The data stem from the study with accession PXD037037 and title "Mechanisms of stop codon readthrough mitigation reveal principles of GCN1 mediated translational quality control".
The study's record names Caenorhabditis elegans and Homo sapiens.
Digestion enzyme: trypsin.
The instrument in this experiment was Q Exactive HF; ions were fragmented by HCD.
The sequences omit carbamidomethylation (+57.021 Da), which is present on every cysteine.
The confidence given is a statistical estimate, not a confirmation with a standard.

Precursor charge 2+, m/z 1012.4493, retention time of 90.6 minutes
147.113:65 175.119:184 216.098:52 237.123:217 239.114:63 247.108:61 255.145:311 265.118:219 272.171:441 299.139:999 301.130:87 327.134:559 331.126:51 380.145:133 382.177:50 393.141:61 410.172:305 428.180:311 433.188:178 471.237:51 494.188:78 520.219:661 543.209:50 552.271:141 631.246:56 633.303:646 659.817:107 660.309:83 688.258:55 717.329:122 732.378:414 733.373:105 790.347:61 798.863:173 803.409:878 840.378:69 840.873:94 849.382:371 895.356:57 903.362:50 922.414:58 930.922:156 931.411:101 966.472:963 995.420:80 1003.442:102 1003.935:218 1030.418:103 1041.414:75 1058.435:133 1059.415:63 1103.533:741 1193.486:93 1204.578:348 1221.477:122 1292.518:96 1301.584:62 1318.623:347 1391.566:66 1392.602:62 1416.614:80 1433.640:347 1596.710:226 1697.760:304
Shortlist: no peptide assigned
Observed mass: 2022.884 Da